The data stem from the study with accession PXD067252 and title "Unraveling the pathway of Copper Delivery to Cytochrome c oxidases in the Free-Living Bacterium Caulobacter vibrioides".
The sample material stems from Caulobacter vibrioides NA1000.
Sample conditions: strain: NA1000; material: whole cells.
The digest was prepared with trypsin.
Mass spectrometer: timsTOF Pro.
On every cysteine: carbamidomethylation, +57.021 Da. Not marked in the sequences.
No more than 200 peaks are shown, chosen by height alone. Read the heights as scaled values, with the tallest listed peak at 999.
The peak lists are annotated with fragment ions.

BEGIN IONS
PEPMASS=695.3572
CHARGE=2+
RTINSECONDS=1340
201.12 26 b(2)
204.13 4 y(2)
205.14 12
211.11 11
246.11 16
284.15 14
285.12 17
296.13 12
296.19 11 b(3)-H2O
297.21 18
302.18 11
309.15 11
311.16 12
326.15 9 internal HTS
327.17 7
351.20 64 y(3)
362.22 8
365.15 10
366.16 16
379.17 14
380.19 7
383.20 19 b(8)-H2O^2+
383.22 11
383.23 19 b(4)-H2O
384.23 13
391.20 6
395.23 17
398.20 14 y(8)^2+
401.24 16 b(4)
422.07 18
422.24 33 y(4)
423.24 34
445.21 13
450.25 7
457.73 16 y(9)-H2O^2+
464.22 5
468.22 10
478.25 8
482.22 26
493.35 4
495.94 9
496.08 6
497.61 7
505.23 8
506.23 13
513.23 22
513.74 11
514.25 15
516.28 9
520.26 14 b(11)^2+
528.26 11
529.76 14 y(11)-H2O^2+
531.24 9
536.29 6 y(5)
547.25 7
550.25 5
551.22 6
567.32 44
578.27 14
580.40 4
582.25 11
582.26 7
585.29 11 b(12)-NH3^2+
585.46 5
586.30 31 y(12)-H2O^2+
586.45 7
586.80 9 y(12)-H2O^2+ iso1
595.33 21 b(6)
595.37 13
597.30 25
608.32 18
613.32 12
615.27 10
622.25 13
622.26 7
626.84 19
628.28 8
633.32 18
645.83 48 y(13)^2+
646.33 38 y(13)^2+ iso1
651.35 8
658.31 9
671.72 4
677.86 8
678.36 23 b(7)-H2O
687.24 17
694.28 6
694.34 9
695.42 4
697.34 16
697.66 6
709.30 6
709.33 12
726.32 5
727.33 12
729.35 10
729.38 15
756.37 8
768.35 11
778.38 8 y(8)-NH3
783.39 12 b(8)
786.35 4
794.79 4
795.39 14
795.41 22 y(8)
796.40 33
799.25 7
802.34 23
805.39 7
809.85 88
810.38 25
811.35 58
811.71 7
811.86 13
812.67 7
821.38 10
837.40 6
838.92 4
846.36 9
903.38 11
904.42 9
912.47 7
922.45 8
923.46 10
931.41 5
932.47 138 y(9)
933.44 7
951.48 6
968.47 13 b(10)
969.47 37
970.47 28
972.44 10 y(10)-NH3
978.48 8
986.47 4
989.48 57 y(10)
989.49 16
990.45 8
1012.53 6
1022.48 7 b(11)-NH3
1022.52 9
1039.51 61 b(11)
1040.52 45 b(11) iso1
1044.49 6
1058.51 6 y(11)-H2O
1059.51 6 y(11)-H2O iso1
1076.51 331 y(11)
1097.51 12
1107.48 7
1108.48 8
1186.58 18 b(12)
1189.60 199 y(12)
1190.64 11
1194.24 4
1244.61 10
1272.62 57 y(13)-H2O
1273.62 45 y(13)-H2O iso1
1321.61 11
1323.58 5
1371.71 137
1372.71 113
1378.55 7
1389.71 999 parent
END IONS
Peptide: VTISGHTSANAFGK (almost certain)
Elemental formula: C60H96N18O20
Theoretical neutral mass: 1388.7048 Da
Cleavages seen: 11 of 13
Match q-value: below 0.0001
Source protein: Chemotaxis motB protein (CCNA_01644, A0A0H3C8L1)
Residues: 215-228
Species: Caulobacter vibrioides
Stretches of unproven order: T7-S8, G13-K14